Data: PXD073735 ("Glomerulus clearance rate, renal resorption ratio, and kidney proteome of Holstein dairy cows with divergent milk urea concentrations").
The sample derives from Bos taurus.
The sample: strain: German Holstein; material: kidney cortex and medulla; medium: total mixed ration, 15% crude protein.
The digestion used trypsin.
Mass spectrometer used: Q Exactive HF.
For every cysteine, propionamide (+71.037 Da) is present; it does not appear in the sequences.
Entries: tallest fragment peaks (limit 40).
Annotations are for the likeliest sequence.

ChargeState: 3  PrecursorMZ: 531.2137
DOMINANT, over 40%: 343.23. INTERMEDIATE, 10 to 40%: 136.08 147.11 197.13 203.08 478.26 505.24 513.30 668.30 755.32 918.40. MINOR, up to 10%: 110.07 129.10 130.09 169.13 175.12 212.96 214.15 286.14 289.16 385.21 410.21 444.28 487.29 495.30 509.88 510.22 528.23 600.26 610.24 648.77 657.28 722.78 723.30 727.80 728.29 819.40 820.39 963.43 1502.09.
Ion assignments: y1 +R 175.12 | y2 +N 289.16 | y4 +SE 505.24 | y5 +Y 668.30 | y7 +YS 918.40 | y8++ +H 528.23 | y10++ +GS 600.26 | y11++ +N 657.28 | y11-NH3++ 648.77 | b6-CH4SO 610.24 | precursor-CH4SO+++ 509.88 | immonium H 110.07 | immonium Y 136.08
Assignment: MM[Oxidation]NGSHYSYSENR
Match confidence: low, 55%
Other possibilities: M[Oxidation]MNGSHYSYSENR, low, 45%
Too few site-determining ions to place the modification firmly.
From protein: Parkinson disease protein 7 homolog (PARK7, Q5E946)
Residues: 133-145
Species: Bos taurus